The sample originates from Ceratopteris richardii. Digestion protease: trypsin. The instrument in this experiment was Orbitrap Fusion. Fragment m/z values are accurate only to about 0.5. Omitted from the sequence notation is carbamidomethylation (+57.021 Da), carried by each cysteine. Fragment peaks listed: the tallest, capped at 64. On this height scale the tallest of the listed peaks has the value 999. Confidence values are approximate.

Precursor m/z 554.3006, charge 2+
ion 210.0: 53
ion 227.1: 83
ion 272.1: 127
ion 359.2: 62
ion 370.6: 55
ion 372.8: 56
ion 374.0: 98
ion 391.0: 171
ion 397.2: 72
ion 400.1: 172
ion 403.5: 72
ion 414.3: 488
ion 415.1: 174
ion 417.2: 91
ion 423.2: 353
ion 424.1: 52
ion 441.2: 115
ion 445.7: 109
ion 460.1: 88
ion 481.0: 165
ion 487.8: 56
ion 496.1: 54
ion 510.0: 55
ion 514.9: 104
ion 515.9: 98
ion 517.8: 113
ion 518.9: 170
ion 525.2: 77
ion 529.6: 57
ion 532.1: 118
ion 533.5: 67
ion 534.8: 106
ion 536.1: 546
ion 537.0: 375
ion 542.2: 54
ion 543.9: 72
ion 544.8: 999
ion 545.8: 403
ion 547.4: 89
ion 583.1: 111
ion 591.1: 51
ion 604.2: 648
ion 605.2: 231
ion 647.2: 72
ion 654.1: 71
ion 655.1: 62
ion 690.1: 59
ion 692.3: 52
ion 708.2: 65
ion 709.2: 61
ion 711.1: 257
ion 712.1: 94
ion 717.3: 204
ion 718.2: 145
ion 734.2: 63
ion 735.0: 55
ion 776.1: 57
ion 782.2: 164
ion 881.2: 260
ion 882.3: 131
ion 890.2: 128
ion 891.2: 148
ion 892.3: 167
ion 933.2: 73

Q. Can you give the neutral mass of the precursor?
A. 1106.587 Da [(m/z − 1.00728) × 2].

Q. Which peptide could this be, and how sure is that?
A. FDQLGFKPR
Probability correct: 0.99
Competing matches: none close

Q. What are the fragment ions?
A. prec-18^2+ at 544.8, y5 at 604.2, y7^2+ at 423.2, y5 13C at 605.2, y6 at 717.3, y3 at 400.1, b3 at 391.0, y2 at 272.1, b3-17 at 374.0, y4 at 547.4, b6 at 708.2, y6^2+ at 359.2

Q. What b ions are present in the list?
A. b3 and b6.

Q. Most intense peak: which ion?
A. mz=544.8; ion=prec-18^2+; description=the whole peptide after loss of water